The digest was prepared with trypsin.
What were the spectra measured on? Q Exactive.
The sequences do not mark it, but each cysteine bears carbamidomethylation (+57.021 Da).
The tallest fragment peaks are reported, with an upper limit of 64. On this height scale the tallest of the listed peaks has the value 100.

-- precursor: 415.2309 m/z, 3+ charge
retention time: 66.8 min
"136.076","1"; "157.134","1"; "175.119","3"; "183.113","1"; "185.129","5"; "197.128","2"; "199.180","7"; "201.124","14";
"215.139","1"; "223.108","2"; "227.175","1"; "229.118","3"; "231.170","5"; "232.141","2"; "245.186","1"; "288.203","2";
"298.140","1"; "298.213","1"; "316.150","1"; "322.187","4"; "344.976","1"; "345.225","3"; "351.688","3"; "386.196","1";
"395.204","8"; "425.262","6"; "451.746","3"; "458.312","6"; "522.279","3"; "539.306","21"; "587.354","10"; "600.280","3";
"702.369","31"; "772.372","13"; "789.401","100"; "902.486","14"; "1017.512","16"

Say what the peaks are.
175.119,y1 +R
288.203,y2 +L
425.262,y3 +H
539.306,y4 +N
702.369,y5 +Y
351.688,y5^2
789.401,y6 +S
395.204,y6^2
902.486,y7 +L
451.746,y7^2
1017.512,y8 +D
227.175,b2 +LL
522.279,y4-17
772.372,y6-17
386.196,y6-18^2
199.180,a2
183.113,int. LS-18
201.124,int. LS
229.118,int. LD
298.140,int. DLS-18
316.150,int. DLS
136.076,immonium Y

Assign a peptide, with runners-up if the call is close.
LLDLSYNHLR, probability 99%

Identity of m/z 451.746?
The peak at m/z 451.746 belongs to y7^2, i.e. the last 7 residues (LSYNHLR), charge 2+.

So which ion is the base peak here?
m/z 789.401, ion y6, the last 6 residues (SYNHLR), charge 1+.

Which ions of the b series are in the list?
b2.

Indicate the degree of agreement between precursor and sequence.
The mass error is -1.0 ppm, as the calculated m/z is 415.2313.